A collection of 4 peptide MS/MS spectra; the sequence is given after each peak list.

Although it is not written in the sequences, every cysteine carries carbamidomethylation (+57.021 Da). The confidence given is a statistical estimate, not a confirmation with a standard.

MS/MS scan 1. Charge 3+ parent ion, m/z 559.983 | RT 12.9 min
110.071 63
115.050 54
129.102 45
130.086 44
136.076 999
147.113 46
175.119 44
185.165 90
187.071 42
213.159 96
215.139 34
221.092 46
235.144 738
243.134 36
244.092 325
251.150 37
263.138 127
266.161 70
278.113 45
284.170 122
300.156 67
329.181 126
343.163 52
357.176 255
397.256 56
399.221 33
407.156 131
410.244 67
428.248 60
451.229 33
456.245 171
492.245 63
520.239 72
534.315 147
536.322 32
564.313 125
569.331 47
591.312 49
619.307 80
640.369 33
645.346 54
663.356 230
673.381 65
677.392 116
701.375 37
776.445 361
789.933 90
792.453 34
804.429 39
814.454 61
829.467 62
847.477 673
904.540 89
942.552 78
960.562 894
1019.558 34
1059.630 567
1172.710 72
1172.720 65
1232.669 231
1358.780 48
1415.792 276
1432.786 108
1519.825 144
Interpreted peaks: 147.11 (y1) | 284.17 (y2) | 397.26 (y3) | 534.32 (y4) | 663.36 (y5) | 776.45 (y6) | 847.48 (y7) | 960.56 (y8) | 1059.63 (y9) | 1172.71 (y10) | 1358.78 (y12) | 1415.79 (y13) | 789.93 (y14^2) | 263.14 (b2) | 619.31 (b6) | 129.10 (y1-18) | 130.09 (y1-17) | 266.16 (y2-18) | 645.35 (y5-18) | 829.47 (y7-18) | 942.55 (y8-18) | 235.14 (a2) | 591.31 (a6) | 115.05 (GG internal) | 185.17 (IV-28 internal) | 187.07 (GE internal) | 213.16 (IV internal) | 215.14 (EI-28 internal) | 221.09 (YG internal) | 243.13 (EI internal) | 244.09 (GGE internal) | 251.15 (HL internal) | 278.11 (YGG internal) | 300.16 (GEI internal) | 357.18 (GGEI internal) | 399.22 (GEIV internal) | 407.16 (YGGE internal) | 451.23 (ALEH internal) | 110.07 (H immonium) | 136.08 (Y immonium)
Sequence: VYGGEIVLALEHLHK
Conf.: firm
Share of listed intensity explained: 79%
Order taken from the database: G4-E5

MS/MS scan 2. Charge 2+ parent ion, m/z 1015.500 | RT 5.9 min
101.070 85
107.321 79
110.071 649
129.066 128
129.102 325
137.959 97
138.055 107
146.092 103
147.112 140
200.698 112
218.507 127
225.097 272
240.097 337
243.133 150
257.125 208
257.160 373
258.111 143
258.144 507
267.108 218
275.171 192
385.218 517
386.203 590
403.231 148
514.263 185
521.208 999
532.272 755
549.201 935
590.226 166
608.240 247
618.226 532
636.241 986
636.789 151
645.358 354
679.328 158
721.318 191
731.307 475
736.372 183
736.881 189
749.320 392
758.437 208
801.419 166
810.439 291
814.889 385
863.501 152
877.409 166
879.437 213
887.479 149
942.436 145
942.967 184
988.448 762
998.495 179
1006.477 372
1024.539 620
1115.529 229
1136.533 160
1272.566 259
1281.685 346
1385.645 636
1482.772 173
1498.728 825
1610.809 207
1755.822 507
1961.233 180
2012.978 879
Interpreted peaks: 147.11 (y1) | 275.17 (y2) | 403.23 (y3) | 532.27 (y4) | 645.36 (y5) | 758.44 (y6) | 887.48 (y7) | 1024.54 (y8) | 1281.69 (y10) | 240.10 (b2) | 549.20 (b5) | 636.24 (b6) | 749.32 (b7) | 877.41 (b8) | 1006.48 (b9) | 1272.57 (b11) | 636.79 (b11^2) | 1385.65 (b12) | 1498.73 (b13) | 1755.82 (b15) | 942.44 (b16^2) | 129.10 (y1-18) | 257.16 (y2-18) | 258.14 (y2-17) | 385.22 (y3-18) | 386.20 (y3-17) | 514.26 (y4-18) | 801.42 (y13-17^2) | 618.23 (b6-18) | 731.31 (b7-18) | 988.45 (b9-18) | 521.21 (a5) | 608.24 (a6) | 225.10 (HS internal) | 243.13 (EL internal) | 257.13 (QQ internal) | 267.11 (EH internal) | 101.07 (Q immonium) | 110.07 (H immonium)
Sequence: (pyro)-QQGDHSLKEHELLEQQK
Conf.: firm
Share of listed intensity explained: 76%
Order taken from the database: Q1-Q2, G3-H5

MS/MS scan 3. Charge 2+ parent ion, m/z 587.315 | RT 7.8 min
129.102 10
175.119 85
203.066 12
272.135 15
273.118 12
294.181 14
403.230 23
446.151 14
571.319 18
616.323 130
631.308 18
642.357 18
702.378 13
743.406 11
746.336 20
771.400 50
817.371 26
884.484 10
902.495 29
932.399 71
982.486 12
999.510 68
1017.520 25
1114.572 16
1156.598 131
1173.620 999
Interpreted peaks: 175.12 (y1) | 403.23 (y3) | 702.38 (y6) | 902.50 (y8) | 1017.52 (y9) | 272.14 (b2) | 571.32 (b5) | 642.36 (b6) | 771.40 (b7) | 884.48 (b8) | 999.51 (b9) | 273.12 (y2-17) | 982.49 (b9-17) | 743.41 (a7) | 1173.62 (prec)
Sequence: RDSIVAELDR
Conf.: firm
Share of listed intensity explained: 75%
Order taken from the database: S3-I4

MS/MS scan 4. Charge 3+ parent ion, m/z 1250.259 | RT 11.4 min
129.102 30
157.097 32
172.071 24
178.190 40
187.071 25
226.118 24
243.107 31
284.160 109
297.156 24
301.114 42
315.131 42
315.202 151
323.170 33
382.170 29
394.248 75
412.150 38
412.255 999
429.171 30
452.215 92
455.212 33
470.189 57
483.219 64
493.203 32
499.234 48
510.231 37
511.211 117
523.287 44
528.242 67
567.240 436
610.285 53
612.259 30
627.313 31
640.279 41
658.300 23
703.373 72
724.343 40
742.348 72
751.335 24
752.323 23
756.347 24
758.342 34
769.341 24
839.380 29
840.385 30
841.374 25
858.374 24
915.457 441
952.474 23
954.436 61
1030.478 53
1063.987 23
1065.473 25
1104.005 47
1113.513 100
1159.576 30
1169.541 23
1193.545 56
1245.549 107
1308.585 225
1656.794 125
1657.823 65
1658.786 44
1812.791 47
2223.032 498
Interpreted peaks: 315.20 (y3) | 412.26 (y4) | 703.37 (y6) | 915.46 (y8) | 1030.48 (y9) | 1656.79 (y14) | 2223.03 (y19) | 157.10 (b2) | 528.24 (b6) | 627.31 (b7) | 756.35 (b8) | 523.29 (y5-17) | 382.17 (b5-17) | 510.23 (b6-18) | 511.21 (b6-17) | 610.29 (b7-17) | 839.38 (b9-18) | 840.39 (b9-17) | 952.47 (b10-18) | 129.10 (a2) | 172.07 (NG internal) | 187.07 (GE internal) | 226.12 (PQ internal) | 243.11 (GAN internal) | 301.11 (NGE internal) | 315.13 (EQG internal) | 323.17 (PPQ internal) | 452.22 (PPQE internal) | 470.19 (PQED internal) | 567.24 (PPQED internal) | 742.35 (PSWQKD internal)
Sequence: VGANGEVETLEQGELPPQEDPSWQKDPDYQPPAK
Conf.: good
Share of listed intensity explained: 70%
Order taken from the database: V1-G2, A3-E6, T9-L15, P16-D20, P21-K25, P27-D28, Y29-Q30, P32-K34

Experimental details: Peptides were produced with trypsin as the protease. Instrument for these spectra: Orbitrap Fusion Lumos.